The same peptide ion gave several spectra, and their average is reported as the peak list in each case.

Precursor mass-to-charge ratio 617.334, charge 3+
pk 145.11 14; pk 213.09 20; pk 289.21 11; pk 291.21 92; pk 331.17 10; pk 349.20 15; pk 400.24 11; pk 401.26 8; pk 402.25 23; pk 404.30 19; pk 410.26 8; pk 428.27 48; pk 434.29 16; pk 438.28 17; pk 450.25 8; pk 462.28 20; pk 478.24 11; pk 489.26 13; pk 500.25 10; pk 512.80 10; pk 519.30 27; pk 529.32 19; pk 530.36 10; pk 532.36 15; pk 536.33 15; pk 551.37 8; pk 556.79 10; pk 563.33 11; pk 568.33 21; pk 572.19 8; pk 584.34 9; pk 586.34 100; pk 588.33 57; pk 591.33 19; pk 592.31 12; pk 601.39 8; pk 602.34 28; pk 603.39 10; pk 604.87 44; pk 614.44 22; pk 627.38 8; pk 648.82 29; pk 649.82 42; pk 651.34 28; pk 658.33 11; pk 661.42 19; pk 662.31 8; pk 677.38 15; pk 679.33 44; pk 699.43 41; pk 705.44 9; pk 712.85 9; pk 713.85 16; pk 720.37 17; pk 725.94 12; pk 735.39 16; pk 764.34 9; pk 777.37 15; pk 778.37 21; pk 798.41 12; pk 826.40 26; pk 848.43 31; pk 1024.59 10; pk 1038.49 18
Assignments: y1 +K(itraq4) = 291.21 | y2 +H = 428.27 | y3 +T = 529.32 | y4 +G = 586.34 | y5 +I = 699.43 | y8 +PDI = 1024.59 | y8++ = 512.80 | b2 +(itraq4)-GF = 349.20 | b3 +L = 462.28 | b4 +G = 519.30 | b5 +C(cam) = 679.33 | b6 +F = 826.40 | b8 +PD = 1038.49 | y2-H2O = 410.26 | y4-H2O = 568.33 | a3 = 434.29 | a5 = 651.34 | a6 = 798.41 | intact tag = 145.11
Sequences that fit:
* (itraq4)-GFLGC(cam)FPDIIGTHK(itraq4) | very strong, 99%
Modifications: an iTRAQ 4-plex tag on the N-terminus, carbamidomethylation on C5 and an iTRAQ 4-plex tag on K14 | Chemical formula: C80[13C]6H132N20[15N]2O21S | Share of listed intensity explained: 44% | Bonds covered: 11 of 13 | Stretches of unproven order: G1-F2, P7-D8

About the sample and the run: Material from Plasmodium falciparum was analysed. How were the ions fragmented? By HCD.